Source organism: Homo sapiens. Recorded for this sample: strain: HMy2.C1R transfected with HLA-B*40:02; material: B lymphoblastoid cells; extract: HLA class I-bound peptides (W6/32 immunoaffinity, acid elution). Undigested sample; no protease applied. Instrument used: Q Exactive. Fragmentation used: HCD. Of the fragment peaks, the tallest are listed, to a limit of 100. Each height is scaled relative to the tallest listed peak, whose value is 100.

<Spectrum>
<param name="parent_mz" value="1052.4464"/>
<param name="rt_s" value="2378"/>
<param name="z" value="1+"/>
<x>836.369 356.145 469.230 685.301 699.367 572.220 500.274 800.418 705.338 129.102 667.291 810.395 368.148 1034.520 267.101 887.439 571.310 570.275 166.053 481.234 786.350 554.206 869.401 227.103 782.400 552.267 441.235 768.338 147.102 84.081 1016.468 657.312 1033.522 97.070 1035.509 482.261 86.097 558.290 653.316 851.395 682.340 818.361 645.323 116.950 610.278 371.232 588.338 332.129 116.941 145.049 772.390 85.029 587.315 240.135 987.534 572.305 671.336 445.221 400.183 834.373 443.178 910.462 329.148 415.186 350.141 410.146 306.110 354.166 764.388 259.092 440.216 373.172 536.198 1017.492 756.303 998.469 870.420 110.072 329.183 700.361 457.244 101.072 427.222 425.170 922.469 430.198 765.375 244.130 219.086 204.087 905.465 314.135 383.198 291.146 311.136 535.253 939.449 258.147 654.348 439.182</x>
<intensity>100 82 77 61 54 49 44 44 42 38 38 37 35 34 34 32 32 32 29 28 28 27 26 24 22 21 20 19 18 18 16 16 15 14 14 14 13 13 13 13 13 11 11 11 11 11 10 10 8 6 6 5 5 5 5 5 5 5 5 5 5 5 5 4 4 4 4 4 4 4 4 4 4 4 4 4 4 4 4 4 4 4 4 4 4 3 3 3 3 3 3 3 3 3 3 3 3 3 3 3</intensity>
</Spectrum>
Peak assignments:
| m/z | ion |
|---|---|
| 836.369 | y7 |
| 356.145 | EPE internal |
| 469.230 | PEEI internal |
| 685.301 | b6 |
| 572.220 | b5 |
| 667.291 | b6-H2O |
| 368.148 | y3 |
| 267.101 | y2 |
| 570.275 | PEEIT internal |
| 166.053 | y1 |
| 481.234 | y4 |
| 786.350 | b7 |
| 554.206 | b5-H2O |
| 768.338 | b7-H2O |
| 657.312 | a6 |
| 86.097 | Imm-L/I |
| 818.361 | y7-H2O |
| 610.278 | y5 |
| 443.178 | b4 |
| 415.186 | a4 |
| 350.141 | y3-H2O |
| 425.170 | b4-H2O |
| 314.135 | b3 |
Assignment: SEPEEITTM[Oxidation] 0.99
Modifications: oxidation on M9; Backbone bonds with an ion: 7 of 8; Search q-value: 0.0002; Protein match: Cleavage and polyadenylation specificity factor subunit 3 (CPSF3, Q9UKF6); Residues: 369-377; Residues whose order the peaks leave open: S1-E2